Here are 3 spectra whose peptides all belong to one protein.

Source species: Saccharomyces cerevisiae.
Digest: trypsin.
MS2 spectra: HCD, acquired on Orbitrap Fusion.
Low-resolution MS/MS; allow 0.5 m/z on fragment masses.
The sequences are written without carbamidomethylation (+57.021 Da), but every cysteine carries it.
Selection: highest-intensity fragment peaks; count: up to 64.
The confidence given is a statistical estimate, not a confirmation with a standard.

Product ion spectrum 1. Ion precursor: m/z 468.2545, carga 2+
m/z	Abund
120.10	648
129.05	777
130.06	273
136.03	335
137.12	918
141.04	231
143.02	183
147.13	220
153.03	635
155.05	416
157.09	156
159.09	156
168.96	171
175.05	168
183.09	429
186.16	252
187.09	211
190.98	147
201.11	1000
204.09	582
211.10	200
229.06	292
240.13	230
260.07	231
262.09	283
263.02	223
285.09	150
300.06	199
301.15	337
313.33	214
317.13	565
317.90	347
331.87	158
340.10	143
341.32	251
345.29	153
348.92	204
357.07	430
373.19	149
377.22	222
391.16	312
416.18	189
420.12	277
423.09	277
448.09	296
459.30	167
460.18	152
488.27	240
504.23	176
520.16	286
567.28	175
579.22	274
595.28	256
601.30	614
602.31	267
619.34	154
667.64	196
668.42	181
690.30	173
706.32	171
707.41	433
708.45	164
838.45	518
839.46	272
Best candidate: PMQYVLGK
Estimated probability: 99%
Interpreted peaks: 147.13 is y1, 204.09 is y2, 317.13 is y3, 416.18 is y4, 579.22 is y5, 707.41 is y6, 838.45 is y7, 229.06 is b2, 357.07 is b3, 520.16 is b4, 619.34 is b5, 129.05 is y1-H2O, 690.30 is y6-NH3, 211.10 is b2-H2O, 340.10 is b3-NH3, 201.11 is a2, 459.30 is precursor-H2O²⁺, 136.03 is imm(Y), 708.45 is y6 isotope, 839.46 is y7 isotope

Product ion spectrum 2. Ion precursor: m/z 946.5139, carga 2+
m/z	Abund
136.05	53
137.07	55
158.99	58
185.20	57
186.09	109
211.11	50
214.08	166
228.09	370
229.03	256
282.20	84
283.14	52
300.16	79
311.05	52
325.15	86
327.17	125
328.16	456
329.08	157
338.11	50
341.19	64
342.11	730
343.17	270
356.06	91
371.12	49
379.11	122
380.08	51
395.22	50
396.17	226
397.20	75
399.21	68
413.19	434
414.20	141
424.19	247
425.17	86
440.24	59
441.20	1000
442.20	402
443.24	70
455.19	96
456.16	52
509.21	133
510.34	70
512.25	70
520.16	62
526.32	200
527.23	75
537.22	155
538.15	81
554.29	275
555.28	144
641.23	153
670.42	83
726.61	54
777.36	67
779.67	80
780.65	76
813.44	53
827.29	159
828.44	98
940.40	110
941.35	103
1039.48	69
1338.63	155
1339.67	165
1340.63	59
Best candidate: INNVIPTTVLSVDEQNK[Label:13C(6)15N(2)]
Estimated probability: 99%
Interpreted peaks: 397.20 is y3, 641.23 is y5, 827.29 is y7, 940.40 is y8, 1039.48 is y9, 520.16 is y9²⁺, 1338.63 is y12, 228.09 is b2, 342.11 is b3, 441.20 is b4, 554.29 is b5, 137.07 is y1-H2O, 379.11 is y3-H2O, 509.21 is y4-NH3, 211.11 is b2-NH3, 325.15 is b3-NH3, 424.19 is b4-NH3, 537.22 is b5-NH3, 413.19 is a4, 526.32 is a5 or y4, 425.17 is b4-NH3 isotope, 442.20 is b4 isotope, 828.44 is y7 isotope

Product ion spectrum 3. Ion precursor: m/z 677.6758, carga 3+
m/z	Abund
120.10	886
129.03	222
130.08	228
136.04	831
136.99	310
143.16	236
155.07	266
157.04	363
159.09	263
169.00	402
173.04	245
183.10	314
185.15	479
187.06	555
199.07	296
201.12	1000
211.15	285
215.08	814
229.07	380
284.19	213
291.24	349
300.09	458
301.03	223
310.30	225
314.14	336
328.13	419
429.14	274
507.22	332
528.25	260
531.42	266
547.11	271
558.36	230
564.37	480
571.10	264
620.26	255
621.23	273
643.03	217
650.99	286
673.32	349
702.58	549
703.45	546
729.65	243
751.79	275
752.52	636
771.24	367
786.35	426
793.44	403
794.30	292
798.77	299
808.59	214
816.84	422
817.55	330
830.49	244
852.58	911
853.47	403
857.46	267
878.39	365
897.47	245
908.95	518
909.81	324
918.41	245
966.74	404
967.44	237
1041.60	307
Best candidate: VDIAEVFDTYEEITDK[Label:13C(6)15N(2)]K[Label:13C(6)15N(2)]
Estimated probability: 99%
Interpreted peaks: 155.07 is y1, 291.24 is y2, 507.22 is y4, 620.26 is y5, 878.39 is y7, 1041.60 is y8, 752.52 is y12²⁺, 816.84 is y13²⁺, 852.58 is y14²⁺, 908.95 is y15²⁺, 966.74 is y16²⁺, 215.08 is b2, 328.13 is b3, 528.25 is b5, 187.06 is a2, 300.09 is a3, 120.10 is imm(F), 136.04 is imm(Y)

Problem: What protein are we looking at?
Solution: rRNA biogenesis protein RRP5 (RRP5, Q05022).